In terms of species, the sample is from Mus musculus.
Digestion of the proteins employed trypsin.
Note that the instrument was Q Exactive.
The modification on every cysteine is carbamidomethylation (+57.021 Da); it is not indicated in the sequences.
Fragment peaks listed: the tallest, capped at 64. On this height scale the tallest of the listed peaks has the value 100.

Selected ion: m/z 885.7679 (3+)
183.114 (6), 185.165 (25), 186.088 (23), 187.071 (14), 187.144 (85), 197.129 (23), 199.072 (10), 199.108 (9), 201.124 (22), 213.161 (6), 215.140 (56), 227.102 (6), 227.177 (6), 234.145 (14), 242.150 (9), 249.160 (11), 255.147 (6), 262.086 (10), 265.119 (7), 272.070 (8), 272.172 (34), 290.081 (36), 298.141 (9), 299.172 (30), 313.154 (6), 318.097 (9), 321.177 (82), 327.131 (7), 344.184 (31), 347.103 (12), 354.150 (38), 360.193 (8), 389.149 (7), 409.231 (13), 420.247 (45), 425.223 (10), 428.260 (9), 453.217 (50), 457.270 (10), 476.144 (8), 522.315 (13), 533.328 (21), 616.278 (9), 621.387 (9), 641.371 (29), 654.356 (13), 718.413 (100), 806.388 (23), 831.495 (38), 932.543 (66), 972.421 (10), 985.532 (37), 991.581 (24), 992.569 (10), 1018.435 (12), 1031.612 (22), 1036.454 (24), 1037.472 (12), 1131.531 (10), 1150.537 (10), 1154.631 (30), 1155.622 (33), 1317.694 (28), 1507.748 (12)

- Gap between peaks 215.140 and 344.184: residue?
  A residue mass of 129.043, that of glutamate (E), matches the observed gap of 129.044.

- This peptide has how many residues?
  24 residues.

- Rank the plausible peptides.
  - TIELSDDDFLGECEVTLGQIVSSK, 99%

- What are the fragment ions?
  [(183.114, "int LS-H2O"), (185.165, "int IV-CO"), (186.088, "int GQ"), (187.071, "int GE"), (187.144, "a2"), (197.129, "b2-H2O"), (201.124, "int LS"), (213.161, "int IV"), (215.140, "b2"), (234.145, "y2"), (242.150, "int QI"), (262.086, "int EC-CO"), (272.070, "int EC-H2O"), (290.081, "int EC"), (299.172, "int LGQ"), (321.177, "y3"), (344.184, "b3"), (347.103, "int GEC"), (389.149, "int CEV"), (420.247, "y4"), (457.270, "b4"), (476.144, "int GECE"), (533.328, "y5"), (718.413, "y7"), (831.495, "y8"), (932.543, "y9"), (1018.435, "b9-H2O"), (1031.612, "y10"), (1036.454, "b9"), (1131.531, "b10-H2O")]

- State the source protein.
  Copine-3 (Cpne3, Q8BT60), residues 86 to 109.

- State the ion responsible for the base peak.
  The ion at m/z 718.413 is y7, corresponding to the last 7 residues (GQIVSSK), charge 1+.